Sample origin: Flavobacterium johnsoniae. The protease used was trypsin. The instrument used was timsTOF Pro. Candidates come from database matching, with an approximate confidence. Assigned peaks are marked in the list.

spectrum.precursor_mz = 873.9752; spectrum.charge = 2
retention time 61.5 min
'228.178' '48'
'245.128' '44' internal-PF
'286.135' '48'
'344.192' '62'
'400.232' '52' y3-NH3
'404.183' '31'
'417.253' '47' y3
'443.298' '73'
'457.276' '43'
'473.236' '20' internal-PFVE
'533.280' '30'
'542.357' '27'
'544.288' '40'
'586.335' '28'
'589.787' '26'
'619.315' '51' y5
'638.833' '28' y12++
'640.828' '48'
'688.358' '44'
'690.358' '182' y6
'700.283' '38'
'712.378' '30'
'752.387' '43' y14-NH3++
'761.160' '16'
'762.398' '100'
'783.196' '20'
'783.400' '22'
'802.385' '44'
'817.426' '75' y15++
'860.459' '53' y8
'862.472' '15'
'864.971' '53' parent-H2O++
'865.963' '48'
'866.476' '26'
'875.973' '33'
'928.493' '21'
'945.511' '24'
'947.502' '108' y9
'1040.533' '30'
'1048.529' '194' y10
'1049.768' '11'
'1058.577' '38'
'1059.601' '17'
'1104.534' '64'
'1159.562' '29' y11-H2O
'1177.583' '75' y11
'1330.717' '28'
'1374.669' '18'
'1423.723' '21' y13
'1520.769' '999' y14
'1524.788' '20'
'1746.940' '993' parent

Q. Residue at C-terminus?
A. Lysine, K.

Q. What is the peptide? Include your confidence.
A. ILPFVETSGLASDNRK (99%)

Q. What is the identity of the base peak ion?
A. The signal at m/z 1520.769 corresponds to y14, namely the last 14 residues (PFVETSGLASDNRK), charge 1+.

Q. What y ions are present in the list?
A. y3, y5, y6, y8, y9, y10, y11, y12, y13, y14 and y15.

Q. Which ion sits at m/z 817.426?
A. The ion y15++ accounts for m/z 817.426: the last 15 residues (LPFVETSGLASDNRK), charge 2+.

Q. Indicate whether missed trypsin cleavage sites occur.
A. Yes, 1: after R15.